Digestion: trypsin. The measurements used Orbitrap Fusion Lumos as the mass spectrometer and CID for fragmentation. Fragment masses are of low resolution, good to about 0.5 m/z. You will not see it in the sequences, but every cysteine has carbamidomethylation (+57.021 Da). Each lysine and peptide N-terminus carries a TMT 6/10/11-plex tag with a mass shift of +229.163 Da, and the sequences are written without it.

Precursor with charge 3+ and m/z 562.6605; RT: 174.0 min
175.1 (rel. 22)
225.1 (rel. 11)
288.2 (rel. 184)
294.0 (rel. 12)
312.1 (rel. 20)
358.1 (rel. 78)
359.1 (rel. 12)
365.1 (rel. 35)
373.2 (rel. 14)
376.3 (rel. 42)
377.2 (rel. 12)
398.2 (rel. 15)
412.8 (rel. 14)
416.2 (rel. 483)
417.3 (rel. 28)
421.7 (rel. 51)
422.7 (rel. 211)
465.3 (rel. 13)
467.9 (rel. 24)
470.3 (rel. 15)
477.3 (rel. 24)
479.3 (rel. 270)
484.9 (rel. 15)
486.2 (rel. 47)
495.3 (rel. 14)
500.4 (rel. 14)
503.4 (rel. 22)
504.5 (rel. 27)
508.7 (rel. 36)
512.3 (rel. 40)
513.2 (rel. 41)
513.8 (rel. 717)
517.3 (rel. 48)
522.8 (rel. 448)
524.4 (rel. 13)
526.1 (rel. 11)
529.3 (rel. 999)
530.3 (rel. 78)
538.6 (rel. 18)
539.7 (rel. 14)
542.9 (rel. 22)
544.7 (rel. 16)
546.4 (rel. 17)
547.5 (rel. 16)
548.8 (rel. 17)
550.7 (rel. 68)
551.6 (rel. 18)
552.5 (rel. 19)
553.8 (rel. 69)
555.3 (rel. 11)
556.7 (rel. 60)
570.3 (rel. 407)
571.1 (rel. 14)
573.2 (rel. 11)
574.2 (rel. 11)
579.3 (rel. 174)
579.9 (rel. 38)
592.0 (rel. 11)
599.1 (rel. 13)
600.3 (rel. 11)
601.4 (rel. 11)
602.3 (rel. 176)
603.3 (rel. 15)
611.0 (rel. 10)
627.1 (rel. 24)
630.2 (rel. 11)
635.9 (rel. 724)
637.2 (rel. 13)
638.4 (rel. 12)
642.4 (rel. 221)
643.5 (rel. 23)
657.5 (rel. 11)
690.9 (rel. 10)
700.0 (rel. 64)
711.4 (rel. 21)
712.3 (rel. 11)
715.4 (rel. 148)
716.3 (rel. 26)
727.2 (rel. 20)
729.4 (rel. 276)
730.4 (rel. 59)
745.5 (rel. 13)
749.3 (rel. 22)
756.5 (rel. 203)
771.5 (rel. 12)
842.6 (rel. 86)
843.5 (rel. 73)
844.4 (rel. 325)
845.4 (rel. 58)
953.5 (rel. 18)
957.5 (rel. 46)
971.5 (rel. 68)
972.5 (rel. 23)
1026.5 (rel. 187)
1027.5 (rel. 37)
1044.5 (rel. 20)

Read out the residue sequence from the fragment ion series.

The neutral mass is 1684.960 Da for the 3+ precursor at m/z 562.6605.

y ions read from the C-terminal end; the starting point is water plus a proton (19.018):
y1 175.1: +156.1 = R
y2 288.2: +113.1 = L/I
y3 416.2: +128.0 = Q
y4 529.3: +113.1 = L/I
y5 642.4: +113.1 = L/I
y6 729.4: +87.0 = S
y7 842.6: +113.2 = L/I
y8 971.5: +128.9 = E
Gap between the last y ion and the whole peptide (MH+): 714.5 = a gap that may be K(+229.16) + Q, after taking off the terminal +229.16 (this step gives no order)

Start at 1.007 (a proton) and follow the b series from the N-terminus:
b ion 602.3: +601.3 = possibly W + W, after taking off the terminal +229.16
b ion 715.4: +113.1 = L/I
b ion 844.4: +129.0 = E
b ion 957.5: +113.1 = L/I
b ion 1044.5: +87.0 = S

That gives <601.3>LELSLLQLR; these steps do not settle the rest. L stands for leucine or isoleucine, which have the same mass.

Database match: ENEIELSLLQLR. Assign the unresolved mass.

601.3 Da is [+229.1629]-ENE, whose residues add up to 601.291.
Calculated mass 1684.956 Da; observed 1684.960 Da.

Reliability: secure
Fragment assignments: 529.3: y4; 635.9: b9 2+; 513.8: b7-H2O 2+; 416.2: y3; 522.8: b7 2+; 570.3: b8-H2O 2+; 844.4: b5; 729.4: y6; 479.3: b6 2+; 642.4: y5; 422.7: b5 2+; 756.5: b11 2+; 1026.5: b7-H2O; 288.2: y2; 602.3: b3; 579.3: b8 2+; 715.4: b4; 842.6: y7; 530.3: y4 isotope; 971.5: y8; 700.0: b10 2+; 730.4: y6 isotope; 845.4: b5 isotope; 421.7: y7 2+; 486.2: y8 2+; 957.5: b6; 512.3: y4-NH3; 365.1: y6 2+; 417.3: y3 isotope; 716.3: b4 isotope; 972.5: y8 isotope; 643.5: y5 isotope; 175.1: y1; 542.9: y9 2+; 711.4: y6-H2O; 1044.5: b7; 603.3: b3 isotope; 712.3: y6-H2O isotope